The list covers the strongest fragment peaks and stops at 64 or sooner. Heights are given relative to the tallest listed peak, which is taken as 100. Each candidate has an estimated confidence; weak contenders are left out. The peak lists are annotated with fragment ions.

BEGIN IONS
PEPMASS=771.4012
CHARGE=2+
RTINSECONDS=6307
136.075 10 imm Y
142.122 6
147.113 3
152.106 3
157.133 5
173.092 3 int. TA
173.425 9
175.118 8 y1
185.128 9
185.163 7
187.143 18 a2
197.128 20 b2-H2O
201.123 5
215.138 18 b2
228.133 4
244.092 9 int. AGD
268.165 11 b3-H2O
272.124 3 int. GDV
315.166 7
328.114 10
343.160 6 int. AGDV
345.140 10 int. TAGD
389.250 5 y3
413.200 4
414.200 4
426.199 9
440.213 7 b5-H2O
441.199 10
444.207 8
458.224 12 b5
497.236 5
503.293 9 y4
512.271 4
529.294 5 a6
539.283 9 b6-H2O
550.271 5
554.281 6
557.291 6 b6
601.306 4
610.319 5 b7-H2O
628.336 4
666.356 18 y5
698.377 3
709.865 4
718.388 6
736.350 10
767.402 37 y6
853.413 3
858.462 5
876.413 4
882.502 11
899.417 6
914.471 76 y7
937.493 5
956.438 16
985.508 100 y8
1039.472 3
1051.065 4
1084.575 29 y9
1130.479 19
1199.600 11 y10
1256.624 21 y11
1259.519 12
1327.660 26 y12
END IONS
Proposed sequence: LTAGDVAFTYNTLR
Reliability: high, 99%
Formula: C69H108N18O22
Precursor error: -0.5 ppm
Explained intensity: 67%
Cleavages seen: 11 of 13
Protein match: ABC transporter substrate-binding protein (WMQ36_12650, A0ABV1D607)
Protein positions: 148-161
Organism: Enterocloster hominis

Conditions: Peptides were produced with trypsin as the protease. What were the spectra measured on? Orbitrap Fusion.